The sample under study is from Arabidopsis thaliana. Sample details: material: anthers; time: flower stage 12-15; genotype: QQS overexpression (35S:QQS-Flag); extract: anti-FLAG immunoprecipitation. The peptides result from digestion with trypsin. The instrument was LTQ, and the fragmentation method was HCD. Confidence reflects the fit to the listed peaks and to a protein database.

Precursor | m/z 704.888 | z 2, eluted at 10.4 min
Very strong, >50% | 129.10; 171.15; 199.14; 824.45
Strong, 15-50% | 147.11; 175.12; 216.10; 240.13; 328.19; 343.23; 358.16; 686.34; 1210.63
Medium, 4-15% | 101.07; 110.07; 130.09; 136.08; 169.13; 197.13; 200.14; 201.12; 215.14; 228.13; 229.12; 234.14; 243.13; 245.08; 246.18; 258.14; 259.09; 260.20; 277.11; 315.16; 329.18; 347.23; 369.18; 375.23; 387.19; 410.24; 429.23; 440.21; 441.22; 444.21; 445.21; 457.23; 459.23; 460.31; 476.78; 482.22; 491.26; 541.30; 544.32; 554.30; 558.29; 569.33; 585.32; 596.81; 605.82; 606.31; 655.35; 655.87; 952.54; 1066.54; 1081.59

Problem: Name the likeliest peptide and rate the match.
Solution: VVEEKPASPEPVK (0.99)

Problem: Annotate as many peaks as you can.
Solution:
129.10: y1-H2O
130.09: y1-NH3
147.11: y1
169.13: PV-CO internal
171.15: a2
197.13: PV internal
199.14: b2
201.12: VE-CO internal
229.12: VE internal
240.13: EK-H2O internal
246.18: y2
258.14: EK internal
259.09: EE internal
328.19: b3
343.23: y3
358.16: VEE internal
369.18: EEK-H2O internal
387.19: EEK internal
429.23: a4
457.23: b4
476.78: y9²⁺
482.22: PASPE internal
569.33: y5
585.32: b5
596.81: y11-H2O²⁺
605.82: y11²⁺
655.35: y12²⁺
824.45: y8
952.54: y9
1066.54: b10
1081.59: y10
1210.63: y11